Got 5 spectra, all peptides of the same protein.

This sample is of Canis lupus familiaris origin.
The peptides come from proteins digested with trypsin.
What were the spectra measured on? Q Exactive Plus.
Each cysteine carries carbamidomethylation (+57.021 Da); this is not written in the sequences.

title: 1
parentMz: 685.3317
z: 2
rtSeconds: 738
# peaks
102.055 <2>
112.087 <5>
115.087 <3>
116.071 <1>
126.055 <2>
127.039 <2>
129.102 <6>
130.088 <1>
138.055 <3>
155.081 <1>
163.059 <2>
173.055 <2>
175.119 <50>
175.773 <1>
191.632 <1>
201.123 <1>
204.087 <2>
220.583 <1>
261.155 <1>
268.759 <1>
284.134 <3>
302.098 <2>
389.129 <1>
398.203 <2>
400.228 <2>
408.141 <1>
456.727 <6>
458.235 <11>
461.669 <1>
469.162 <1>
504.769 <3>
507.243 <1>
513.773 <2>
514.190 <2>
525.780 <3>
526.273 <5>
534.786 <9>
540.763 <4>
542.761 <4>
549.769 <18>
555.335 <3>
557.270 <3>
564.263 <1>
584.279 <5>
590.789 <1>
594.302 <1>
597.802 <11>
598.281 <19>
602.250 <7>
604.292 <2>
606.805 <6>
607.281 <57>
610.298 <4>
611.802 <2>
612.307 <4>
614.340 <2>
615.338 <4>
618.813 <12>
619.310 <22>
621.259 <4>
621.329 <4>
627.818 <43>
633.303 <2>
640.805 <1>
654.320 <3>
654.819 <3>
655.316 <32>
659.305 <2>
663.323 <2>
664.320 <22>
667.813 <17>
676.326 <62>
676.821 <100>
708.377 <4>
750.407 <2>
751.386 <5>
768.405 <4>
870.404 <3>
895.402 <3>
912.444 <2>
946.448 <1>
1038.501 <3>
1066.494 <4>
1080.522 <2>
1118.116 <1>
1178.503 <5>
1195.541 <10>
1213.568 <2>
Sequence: DGESGRPGRPGER (very high)
Peak annotations:
m/z 676.82: parent-NH3 2+
m/z 676.33: parent-H2O 2+
m/z 175.12: y_1
m/z 627.82: y_12 2+
m/z 619.31: y_12-NH3 2+
m/z 598.28: b_12 2+
m/z 618.81: y_12-H2O 2+
m/z 458.24: y_4
m/z 1195.54: b_12
m/z 534.79: y_10 2+
m/z 602.25: b_6
m/z 526.27: y_10-NH3 2+
m/z 1178.50: b_12-NH3
m/z 112.09: R-NH3 immonium
m/z 751.39: y_7-NH3
m/z 1066.49: b_11
m/z 768.41: y_7
m/z 895.40: b_9-NH3
m/z 1038.50: a_11
m/z 525.78: y_10-H2O 2+
m/z 302.10: b_3
m/z 173.06: b_2
m/z 750.41: y_7-H2O
m/z 102.06: E immonium
m/z 614.34: y_5
m/z 155.08: PG internal
m/z 590.79: y_11-NH3 2+
m/z 594.30: PGRPGE internal
m/z 389.13: b_4

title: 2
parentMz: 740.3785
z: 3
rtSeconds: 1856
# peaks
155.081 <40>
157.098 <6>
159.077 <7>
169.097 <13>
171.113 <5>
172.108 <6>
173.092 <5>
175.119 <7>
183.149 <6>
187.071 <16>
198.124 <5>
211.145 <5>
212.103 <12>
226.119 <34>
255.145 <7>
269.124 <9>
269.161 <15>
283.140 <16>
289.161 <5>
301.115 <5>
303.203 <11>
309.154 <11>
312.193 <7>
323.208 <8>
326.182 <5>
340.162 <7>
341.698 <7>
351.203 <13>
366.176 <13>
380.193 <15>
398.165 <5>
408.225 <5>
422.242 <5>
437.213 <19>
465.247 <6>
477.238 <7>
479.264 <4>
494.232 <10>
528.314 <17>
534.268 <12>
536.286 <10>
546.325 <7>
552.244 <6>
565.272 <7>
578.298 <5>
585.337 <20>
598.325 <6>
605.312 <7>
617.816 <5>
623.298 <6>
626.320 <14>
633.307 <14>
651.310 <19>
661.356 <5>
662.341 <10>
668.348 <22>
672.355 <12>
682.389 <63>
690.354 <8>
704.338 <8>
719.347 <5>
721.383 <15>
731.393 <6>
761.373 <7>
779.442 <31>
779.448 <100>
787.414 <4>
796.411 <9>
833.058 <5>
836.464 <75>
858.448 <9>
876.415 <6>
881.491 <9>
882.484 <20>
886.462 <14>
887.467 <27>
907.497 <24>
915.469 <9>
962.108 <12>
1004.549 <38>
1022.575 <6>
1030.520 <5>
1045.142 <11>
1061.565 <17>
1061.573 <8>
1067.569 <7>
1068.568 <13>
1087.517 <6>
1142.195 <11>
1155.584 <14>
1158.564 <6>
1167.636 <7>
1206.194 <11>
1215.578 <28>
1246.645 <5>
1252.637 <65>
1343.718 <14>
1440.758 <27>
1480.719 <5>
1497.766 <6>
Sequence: GEGGPPGVAGPPGGAGPAGPPGPQGVK (very high)
Peak annotations:
m/z 836.46: y_9
m/z 682.39: y_7
m/z 1004.55: y_11
m/z 226.12: AGP internal
m/z 779.44: y_8
m/z 1215.58: b_16
m/z 1440.76: y_17
m/z 907.50: y_10
m/z 585.34: y_6
m/z 437.21: PGPQG internal
m/z 651.31: b_8
m/z 528.31: y_5
m/z 283.14: GPQ internal
m/z 187.07: b_2
m/z 380.19: PGPQ internal
m/z 1343.72: y_16
m/z 633.31: b_8-H2O
m/z 351.20: PPGV internal
m/z 534.27: PPGPQG internal
m/z 212.10: GGP internal
m/z 672.36: y_16 2+
m/z 303.20: y_3
m/z 309.15: GGPP internal
m/z 536.29: PGPQGV internal
m/z 704.34: b_9-H2O
m/z 1061.57: y_12
m/z 340.16: GPQG internal
m/z 159.08: a_2
m/z 341.70: y_7 2+
m/z 1087.52: b_14
m/z 1158.56: b_15
m/z 1497.77: y_18
m/z 552.24: b_7
m/z 876.42: b_11
m/z 422.24: PPGVA internal
m/z 398.17: b_5
m/z 1246.65: y_15
m/z 301.12: b_4
m/z 479.26: PPGVAG internal

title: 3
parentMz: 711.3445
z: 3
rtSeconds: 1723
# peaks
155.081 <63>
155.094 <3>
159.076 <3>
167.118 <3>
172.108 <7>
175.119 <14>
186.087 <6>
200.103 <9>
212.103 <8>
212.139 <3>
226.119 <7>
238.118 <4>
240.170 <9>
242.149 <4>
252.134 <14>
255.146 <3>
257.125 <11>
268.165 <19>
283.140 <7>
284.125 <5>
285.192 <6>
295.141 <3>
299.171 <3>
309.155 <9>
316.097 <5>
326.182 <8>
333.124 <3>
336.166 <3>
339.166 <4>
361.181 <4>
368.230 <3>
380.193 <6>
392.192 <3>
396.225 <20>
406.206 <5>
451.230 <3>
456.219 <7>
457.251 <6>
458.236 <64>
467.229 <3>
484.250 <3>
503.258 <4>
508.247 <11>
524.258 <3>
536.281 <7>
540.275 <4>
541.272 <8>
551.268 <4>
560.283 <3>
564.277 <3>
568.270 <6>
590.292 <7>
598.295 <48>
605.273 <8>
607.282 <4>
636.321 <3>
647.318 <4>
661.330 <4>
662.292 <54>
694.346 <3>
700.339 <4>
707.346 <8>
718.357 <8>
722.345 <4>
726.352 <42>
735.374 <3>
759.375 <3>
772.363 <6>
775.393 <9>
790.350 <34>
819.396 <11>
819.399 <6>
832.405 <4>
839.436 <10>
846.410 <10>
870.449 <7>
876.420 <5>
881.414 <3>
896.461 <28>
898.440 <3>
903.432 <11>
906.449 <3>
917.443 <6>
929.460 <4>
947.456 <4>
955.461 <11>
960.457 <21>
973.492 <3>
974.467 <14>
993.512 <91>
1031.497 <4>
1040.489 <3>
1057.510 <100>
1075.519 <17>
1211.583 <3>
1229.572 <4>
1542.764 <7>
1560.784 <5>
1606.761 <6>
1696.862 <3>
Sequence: GAAGPPGPPGSAGTPGLQGM[Oxidation]PGER (very high)
Peak annotations:
m/z 1057.51: y_10
m/z 993.51: y_10-CH4SO
m/z 458.24: y_4
m/z 662.29: y_6
m/z 598.30: y_6-CH4SO
m/z 726.35: y_7-CH4SO
m/z 790.35: y_7
m/z 896.46: y_9-CH4SO
m/z 960.46: y_9
m/z 396.23: PGLQ internal
m/z 268.17: PGL internal
m/z 1075.52: b_14
m/z 974.47: b_13
m/z 252.13: GPP internal
m/z 175.12: y_1
m/z 257.13: b_4
m/z 508.25: b_7
m/z 903.43: y_8
m/z 839.44: y_8-CH4SO
m/z 846.41: b_11
m/z 200.10: b_3
m/z 309.16: GPPG internal
m/z 541.27: y_5-CH4SO
m/z 605.27: y_5
m/z 172.11: a_3
m/z 226.12: AGP internal
m/z 917.44: b_12
m/z 1606.76: y_17-H2O
m/z 406.21: PGPPG internal
m/z 1560.78: y_17-CH4SO
m/z 284.13: PGE internal
m/z 339.17: PPGS internal
m/z 503.26: PPGPPG internal
m/z 361.18: y_3
m/z 832.41: y_18-H2O 2+
m/z 451.23: b_6
m/z 881.41: y_19-NH3 2+
m/z 759.38: b_10
m/z 1040.49: y_10-NH3
m/z 336.17: b_5-H2O
m/z 299.17: GLQ internal
m/z 1211.58: b_16-H2O
m/z 333.12: QGM[Oxidation] internal

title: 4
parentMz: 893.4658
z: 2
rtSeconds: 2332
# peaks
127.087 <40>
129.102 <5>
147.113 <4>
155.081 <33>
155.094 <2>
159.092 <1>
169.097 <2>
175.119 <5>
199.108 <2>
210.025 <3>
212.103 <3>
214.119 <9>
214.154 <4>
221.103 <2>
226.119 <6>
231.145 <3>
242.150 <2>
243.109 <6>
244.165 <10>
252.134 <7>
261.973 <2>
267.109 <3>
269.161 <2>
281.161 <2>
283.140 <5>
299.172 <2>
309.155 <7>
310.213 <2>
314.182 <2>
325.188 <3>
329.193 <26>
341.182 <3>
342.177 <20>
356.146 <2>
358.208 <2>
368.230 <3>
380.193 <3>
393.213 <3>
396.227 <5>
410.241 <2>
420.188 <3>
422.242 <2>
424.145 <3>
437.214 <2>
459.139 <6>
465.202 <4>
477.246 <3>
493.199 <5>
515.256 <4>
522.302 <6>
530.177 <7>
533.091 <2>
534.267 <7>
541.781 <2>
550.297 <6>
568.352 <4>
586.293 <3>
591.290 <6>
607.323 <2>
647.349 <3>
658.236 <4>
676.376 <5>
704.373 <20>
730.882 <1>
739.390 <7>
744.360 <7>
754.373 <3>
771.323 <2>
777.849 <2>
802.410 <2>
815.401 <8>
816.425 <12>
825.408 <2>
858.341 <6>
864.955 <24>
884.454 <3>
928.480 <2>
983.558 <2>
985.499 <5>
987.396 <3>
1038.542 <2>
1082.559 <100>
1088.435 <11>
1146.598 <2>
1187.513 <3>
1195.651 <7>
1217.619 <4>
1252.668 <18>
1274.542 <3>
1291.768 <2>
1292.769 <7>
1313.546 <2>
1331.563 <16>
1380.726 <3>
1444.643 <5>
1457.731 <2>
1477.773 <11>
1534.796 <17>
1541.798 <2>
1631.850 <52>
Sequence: GPPGPQGLPGLAGTAGEPGR (very high)
Peak annotations:
m/z 1082.56: y_12
m/z 1631.85: y_18
m/z 127.09: a_2
m/z 155.08: b_2
m/z 329.19: y_3
m/z 864.96: y_19 2+
m/z 704.37: b_8
m/z 1252.67: y_14
m/z 1534.80: y_17
m/z 816.43: y_18 2+
m/z 1477.77: y_16
m/z 815.40: y_9
m/z 744.36: y_8
m/z 309.16: b_4
m/z 1195.65: y_13
m/z 252.13: b_3
m/z 739.39: y_16 2+
m/z 534.27: b_6
m/z 550.30: PGPQGL internal
m/z 226.12: PQ internal
m/z 591.29: b_7
m/z 676.38: a_8
m/z 283.14: GPQ internal
m/z 985.50: y_11
m/z 175.12: y_1
m/z 396.23: PQGL internal
m/z 515.26: y_5
m/z 325.19: GLPG internal
m/z 884.45: parent-H2O 2+
m/z 1380.73: y_15
m/z 586.29: y_6
m/z 380.19: PGPQ internal
m/z 477.25: PPGPQ internal
m/z 437.21: PGPQG internal
m/z 281.16: a_4
m/z 242.15: GLA internal
m/z 541.78: y_12 2+
m/z 1457.73: b_17
m/z 299.17: QGL internal
m/z 928.48: y_10
m/z 730.88: y_16-NH3 2+

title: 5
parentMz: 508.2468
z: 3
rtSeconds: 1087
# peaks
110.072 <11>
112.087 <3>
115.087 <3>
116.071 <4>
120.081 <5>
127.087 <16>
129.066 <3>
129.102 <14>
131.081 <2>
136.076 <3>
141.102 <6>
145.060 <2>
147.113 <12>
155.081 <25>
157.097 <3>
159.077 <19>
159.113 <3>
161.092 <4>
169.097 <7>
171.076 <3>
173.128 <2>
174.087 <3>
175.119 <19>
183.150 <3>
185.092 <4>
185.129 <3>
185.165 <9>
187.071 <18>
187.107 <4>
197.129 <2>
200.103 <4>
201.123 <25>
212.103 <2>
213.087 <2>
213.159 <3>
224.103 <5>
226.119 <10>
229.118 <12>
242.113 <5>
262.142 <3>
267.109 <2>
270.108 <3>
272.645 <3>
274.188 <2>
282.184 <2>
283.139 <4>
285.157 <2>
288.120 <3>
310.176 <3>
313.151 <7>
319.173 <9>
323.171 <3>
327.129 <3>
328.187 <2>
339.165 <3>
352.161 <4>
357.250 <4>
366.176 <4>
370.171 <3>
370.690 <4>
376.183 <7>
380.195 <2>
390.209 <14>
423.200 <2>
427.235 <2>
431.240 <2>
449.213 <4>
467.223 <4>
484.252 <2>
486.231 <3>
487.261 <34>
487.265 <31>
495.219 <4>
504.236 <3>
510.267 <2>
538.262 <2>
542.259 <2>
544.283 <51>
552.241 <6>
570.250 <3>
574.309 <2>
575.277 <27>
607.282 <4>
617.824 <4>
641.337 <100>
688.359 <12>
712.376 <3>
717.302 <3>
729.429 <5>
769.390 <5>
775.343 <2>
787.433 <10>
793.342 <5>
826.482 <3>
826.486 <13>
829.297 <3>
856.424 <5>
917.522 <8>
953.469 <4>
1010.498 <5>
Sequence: GETGPAGPSGAPGPAGSR (very high)
Peak annotations:
m/z 641.34: y_7
m/z 544.28: y_6
m/z 487.26: y_5
m/z 155.08: GP internal
m/z 159.08: a_2
m/z 175.12: y_1
m/z 187.07: b_2
m/z 127.09: GP-CO internal
m/z 390.21: y_4
m/z 226.12: GPA internal
m/z 319.17: y_3
m/z 169.10: PA internal
m/z 313.15: AGPS internal
m/z 141.10: PA-CO internal
m/z 552.24: b_7-H2O
m/z 224.10: GPS-H2O internal
m/z 793.34: b_10-H2O
m/z 242.11: GPS internal
m/z 769.39: y_9
m/z 1010.50: y_12
m/z 856.42: y_10
m/z 283.14: GPAG internal
m/z 495.22: b_6-H2O
m/z 953.47: y_11
m/z 185.09: PS internal
m/z 467.22: PAGPSG internal
m/z 327.13: b_4-H2O
m/z 129.07: AG internal
m/z 270.11: b_3-H2O
m/z 323.17: PAGP internal
m/z 570.25: b_7
m/z 112.09: R-NH3 immonium
m/z 712.38: y_8
m/z 288.12: b_3
m/z 272.65: y_6 2+
m/z 157.10: PS-CO internal
m/z 542.26: a_7
m/z 380.20: PGPAG internal
m/z 145.06: SG internal

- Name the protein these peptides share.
  Collagen type III alpha 1 chain (COL3A1, A0A8C0MYN9).

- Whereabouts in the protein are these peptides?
  DGESGRPGRPGER (230-242), GAAGPPGPPGSAGTPGLQGMPGER (708-731), GEGGPPGVAGPPGGAGPAGPPGPQGVK (834-860), GPPGPQGLPGLAGTAGEPGR (993-1012), GETGPAGPSGAPGPAGSR (1065-1082).

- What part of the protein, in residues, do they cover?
  7%, that is 102 of 1465 residues.